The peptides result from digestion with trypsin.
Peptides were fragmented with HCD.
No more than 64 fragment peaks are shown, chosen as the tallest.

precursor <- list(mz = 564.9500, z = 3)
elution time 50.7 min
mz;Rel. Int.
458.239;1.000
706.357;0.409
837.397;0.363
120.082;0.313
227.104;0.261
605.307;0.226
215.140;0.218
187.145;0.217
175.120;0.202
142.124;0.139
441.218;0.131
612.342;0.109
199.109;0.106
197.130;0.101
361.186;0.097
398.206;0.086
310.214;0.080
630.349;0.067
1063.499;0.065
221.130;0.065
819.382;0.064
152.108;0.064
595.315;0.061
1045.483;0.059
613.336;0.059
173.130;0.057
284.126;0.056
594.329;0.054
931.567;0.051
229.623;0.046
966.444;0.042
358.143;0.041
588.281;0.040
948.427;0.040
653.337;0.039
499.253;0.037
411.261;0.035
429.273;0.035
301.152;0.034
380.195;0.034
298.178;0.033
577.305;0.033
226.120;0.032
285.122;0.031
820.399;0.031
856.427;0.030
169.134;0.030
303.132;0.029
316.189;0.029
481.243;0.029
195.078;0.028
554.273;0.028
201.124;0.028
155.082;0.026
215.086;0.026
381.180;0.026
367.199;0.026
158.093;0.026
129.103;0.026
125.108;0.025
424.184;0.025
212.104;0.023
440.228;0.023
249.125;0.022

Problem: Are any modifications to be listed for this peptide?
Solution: No modification to report.

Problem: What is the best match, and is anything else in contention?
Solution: LTITSNPEMTFPGER
Estimated confidence: 99%
Runners-up: none close

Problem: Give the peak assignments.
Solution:
120.082 immonium F
155.082 PG internal
158.093 y1-17
175.120 y1
187.145 a2
197.130 b2-18
199.109 PE-28 internal
212.104 NP internal
215.140 b2
221.130 TF-28 internal
227.104 PE internal
229.623 y4^2
249.125 TF internal
284.126 PGE internal
285.122 TSN-18 internal
298.178 TIT-18 internal
303.132 TSN internal
310.214 b3-18
316.189 TIT internal
358.143 PEM internal
361.186 y3
411.261 b4-18
429.273 b4
440.228 y4-18
458.239 y4
588.281 y5-17
605.307 y5
612.342 b6-18
630.349 b6
706.357 y6
819.382 y7-18
837.397 y7
948.427 y8-18
966.444 y8
1045.483 y9-18
1063.499 y9

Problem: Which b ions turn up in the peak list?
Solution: b2, b4 and b6.

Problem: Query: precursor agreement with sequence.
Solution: Error in ppm: +5.5 (calculated m/z 564.9469).